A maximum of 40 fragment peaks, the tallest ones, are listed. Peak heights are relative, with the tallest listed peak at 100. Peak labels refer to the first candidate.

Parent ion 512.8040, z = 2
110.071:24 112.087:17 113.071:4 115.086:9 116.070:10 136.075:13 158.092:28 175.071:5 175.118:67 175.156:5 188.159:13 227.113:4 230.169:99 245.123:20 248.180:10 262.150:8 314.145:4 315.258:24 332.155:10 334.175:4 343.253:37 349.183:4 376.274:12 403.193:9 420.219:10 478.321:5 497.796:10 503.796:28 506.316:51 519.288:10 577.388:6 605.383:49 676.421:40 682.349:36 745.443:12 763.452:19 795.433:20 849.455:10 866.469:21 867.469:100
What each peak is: 175.118 y1 +R; 262.150 y2 +S; 349.183 y3 +S; 420.219 y4 +A; 519.288 y5 +V; 682.349 y6 +Y; 343.253 b1 +[TMT6plex]-L; 506.316 b2 +Y; 605.383 b3 +V; 676.421 b4 +A; 763.452 b5 +S; 158.092 y1-NH3; 245.123 y2-NH3; 332.155 y3-NH3; 403.193 y4-NH3; 745.443 b5-H2O; 315.258 a1; 478.321 a2; 577.388 a3; 503.796 parent-H2O^2; 175.071 int(SS); 334.175 int(YVA); 112.087 R-NH3 immonium; 136.075 Y immonium; 230.169 tag ion
Best hit: [TMT6plex]-LYVASSR
Confidence in the match: 99%
Mods: a TMT 6/10/11-plex tag on the N-terminus
Molecular formula: C43[13C]4H78N11[15N]O13
Monoisotopic mass: 1023.5916 Da
Mass error: +1.8 ppm
Explained intensity: 70%
Cleavages seen: 6 of 6
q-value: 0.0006
Observed mass: 1023.593 Da
Stretches of unproven order: none

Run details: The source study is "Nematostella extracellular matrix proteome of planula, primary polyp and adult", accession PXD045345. The sample was prepared from Nematostella vectensis. Recorded for this sample: material: decellularized mesoglea (extracellular matrix). The digest was prepared with trypsin. The mass spectrometer was Q Exactive.